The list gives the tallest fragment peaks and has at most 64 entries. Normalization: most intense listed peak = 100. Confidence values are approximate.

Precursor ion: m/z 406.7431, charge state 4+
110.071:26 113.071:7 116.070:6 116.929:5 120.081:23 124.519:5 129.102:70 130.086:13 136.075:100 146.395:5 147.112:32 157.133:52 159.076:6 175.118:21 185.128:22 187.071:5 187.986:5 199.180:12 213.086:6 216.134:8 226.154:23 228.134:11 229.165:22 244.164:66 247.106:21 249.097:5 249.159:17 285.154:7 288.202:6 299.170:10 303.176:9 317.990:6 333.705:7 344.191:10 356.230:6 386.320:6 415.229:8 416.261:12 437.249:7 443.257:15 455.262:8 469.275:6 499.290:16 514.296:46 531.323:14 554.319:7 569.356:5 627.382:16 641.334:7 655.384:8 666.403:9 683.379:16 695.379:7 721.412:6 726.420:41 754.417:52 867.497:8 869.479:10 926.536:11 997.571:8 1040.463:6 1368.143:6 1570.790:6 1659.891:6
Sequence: SKGAVAIADAIRGGLPK (very high)
Modified residues: none; Formula: C71H126N22O21; Monoisotopic mass: 1622.9468 Da; Error: -2.1 ppm; Share of listed intensity explained: 36%; Cleavages seen: 9 of 16; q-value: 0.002; Protein's organism: Homo sapiens; Stretches of unproven order: S1-K2, G3-A4, D9-I11, R12-L15
Annotated peaks: 129.10: y1-H2O, 130.09: y1-NH3, 147.11: y1, 216.13: b2, 226.15: y2-H2O, 228.13: int(GAV), 244.16: y2, 299.17: int(GAVA), 344.19: b4, 356.23: int(KGAV), 443.26: b5, 455.26: y9-NH3^2, 499.29: b11^2, 514.30: b6, 627.38: b7, 926.54: y9, 997.57: b11

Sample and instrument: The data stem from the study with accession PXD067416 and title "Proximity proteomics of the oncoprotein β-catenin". Sample: Homo sapiens. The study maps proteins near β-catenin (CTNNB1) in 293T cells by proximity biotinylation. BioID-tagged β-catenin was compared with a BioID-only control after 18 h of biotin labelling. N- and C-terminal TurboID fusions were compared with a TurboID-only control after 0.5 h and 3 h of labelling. Sample conditions: strain: HEK293T; material: cells, streptavidin pull-down of biotinylated proteins; treatment: biotin; dose: 500 µM biotin; time: 3 h biotin labelling; medium: DMEM with 10% fetal bovine serum. Proteins were cut into peptides with trypsin. Precursors were fragmented using HCD; instrument: LTQ Orbitrap Velos.